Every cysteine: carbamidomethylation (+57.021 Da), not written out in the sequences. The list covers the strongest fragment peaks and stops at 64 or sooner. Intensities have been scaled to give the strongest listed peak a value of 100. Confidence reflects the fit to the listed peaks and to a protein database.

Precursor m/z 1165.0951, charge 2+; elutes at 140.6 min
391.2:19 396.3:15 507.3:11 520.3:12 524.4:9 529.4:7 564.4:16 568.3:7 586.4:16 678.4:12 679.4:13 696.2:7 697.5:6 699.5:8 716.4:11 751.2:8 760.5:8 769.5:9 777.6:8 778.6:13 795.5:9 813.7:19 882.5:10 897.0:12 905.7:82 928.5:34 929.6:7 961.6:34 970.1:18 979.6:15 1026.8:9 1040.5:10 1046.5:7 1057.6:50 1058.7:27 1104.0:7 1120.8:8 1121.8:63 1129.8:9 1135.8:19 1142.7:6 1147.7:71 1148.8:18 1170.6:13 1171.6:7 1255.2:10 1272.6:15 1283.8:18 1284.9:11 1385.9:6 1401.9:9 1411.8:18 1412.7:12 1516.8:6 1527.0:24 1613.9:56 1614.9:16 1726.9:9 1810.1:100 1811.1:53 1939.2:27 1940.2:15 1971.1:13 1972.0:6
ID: NYIEPVSDQIIEDNLGGIFGK[Label:13C(6)15N(2)] 99%
Modifications: a heavy SILAC label on K21; Molecular formula: C98[13C]6H161N23[15N]2O35; Monoisotopic mass: 2328.1729 Da; Precursor mass error: +1.2 ppm; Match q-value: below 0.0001; From protein: Glutamyl-aminopeptidase (NWMN_2354, A0A0H3KEZ7); Position in protein: 30-50; Neutral mass: 2328.176 Da; Residues whose order the peaks leave open: N1-Y2, P5-V6, N14-L15, G17-I18, F19-K21
Annotation: 529.4 -> y5 | 586.4 -> y6 +G | 813.7 -> y8 +NL | 928.5 -> y9 +D | 1057.6 -> y10 +E | 1170.6 -> y11 +I | 1283.8 -> y12 +I | 1411.8 -> y13 +Q | 1527.0 -> y14 +D | 1613.9 -> y15 +S | 1810.1 -> y17 +PV | 905.7 -> y17²⁺ | 1939.2 -> y18 +E | 970.1 -> y18²⁺ | 1026.8 -> y19²⁺ +I | 391.2 -> b3 +NYI | 520.3 -> b4 +E | 716.4 -> b6 +PV | 1046.5 -> b9 +SDQ | 1272.6 -> b11 +II | 1401.9 -> b12 +E | 1516.8 -> b13 +D | 1971.1 -> b18 | 568.3 -> y6-H2O | 795.5 -> y8-H2O | 697.5 -> y13-H2O²⁺ | 1142.7 -> b10-NH3 | 1726.9 -> b15-NH3 | 699.5 -> y7 or b6-NH3 | 929.6 -> y9 iso1 | 1058.7 -> y10 iso1 | 1171.6 -> y11 iso1 | 1284.9 -> y12 iso1 | 1412.7 -> y13 iso1 | 1614.9 -> y15 iso1 | 1811.1 -> y17 iso1 | 1940.2 -> y18 iso1 | 1972.0 -> b18 iso1

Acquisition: The analysed material came from Staphylococcus aureus subsp. aureus str. Newman. Digestion of the proteins employed trypsin. Method used for fragmentation: CID. Fragment m/z values are accurate only to about 0.5.